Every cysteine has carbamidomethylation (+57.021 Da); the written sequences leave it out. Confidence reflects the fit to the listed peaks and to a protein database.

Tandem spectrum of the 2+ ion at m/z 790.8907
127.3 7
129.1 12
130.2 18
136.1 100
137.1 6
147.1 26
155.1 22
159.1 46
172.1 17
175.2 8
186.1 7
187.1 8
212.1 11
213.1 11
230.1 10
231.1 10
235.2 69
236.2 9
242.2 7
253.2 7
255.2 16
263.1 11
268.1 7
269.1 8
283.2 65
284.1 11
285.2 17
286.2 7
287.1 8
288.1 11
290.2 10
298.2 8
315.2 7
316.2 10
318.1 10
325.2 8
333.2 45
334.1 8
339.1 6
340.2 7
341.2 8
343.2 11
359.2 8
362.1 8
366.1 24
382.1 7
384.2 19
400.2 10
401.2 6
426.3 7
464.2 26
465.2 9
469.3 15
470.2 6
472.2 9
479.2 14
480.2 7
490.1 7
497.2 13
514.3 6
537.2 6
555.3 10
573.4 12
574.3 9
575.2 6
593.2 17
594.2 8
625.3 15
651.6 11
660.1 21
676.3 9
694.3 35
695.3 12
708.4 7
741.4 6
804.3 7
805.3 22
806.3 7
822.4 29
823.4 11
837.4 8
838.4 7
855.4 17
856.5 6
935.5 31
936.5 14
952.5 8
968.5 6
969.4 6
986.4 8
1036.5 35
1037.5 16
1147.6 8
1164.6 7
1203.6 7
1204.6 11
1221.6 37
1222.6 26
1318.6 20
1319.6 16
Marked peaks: 129.1 = y(1)-H2O | 136.1 = imm(Y) | 147.1 = y(1) | 159.1 = imm(W) | 235.2 = a(2) | 263.1 = b(2) | 315.2 = y(2)-H2O | 316.2 = y(2)-NH3 | 333.2 = y(2) | 464.2 = y(3) | 465.2 = y(3) iso1 | 593.2 = y(4) | 594.2 = y(4) iso1 | 660.1 = y(11)++ | 676.3 = y(5)-H2O | 694.3 = y(5) | 695.3 = y(5) iso1 | 804.3 = y(6)-H2O | 805.3 = y(6)-NH3 | 806.3 = y(6)-NH3 iso1 | 822.4 = y(6) | 823.4 = y(6) iso1 | 935.5 = y(7) | 936.5 = y(7) iso1 | 1036.5 = y(8) | 1037.5 = y(8) iso1 | 1164.6 = y(9) | 1203.6 = y(10)-H2O | 1204.6 = y(10)-NH3 | 1221.6 = y(10) | 1222.6 = y(10) iso1 | 1318.6 = y(11) | 1319.6 = y(11) iso1
First choice: VYPGQTLQTEMWK (very strong, 99%)
Modifications: none; Formula: C72H109N17O21S; Calculated monoisotopic mass: 1579.7705 Da; Cleavages seen: 11 of 12; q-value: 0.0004; From protein: Peroxisomal multifunctional enzyme type 2 (HSD17B4, P51659); Residues: 567-579; Measured neutral mass: 1579.767 Da; Specificity: one end was not made by the enzyme

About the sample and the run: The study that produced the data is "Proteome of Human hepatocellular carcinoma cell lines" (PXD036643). Species: Homo sapiens. Recorded for this sample: run type: fraction series; strain: HCCLM3; material: cultured cells; health: hepatocellular carcinoma; medium: DMEM with 10% fetal bovine serum; extract: whole-cell lysate tryptic peptides, high-pH reversed-phase fractionated; fraction: 5. Digestion enzyme: trypsin. Fragment spectra were generated by HCD and measured on Q Exactive HF. Fragments were measured at unit resolution, so match them within 0.5 m/z.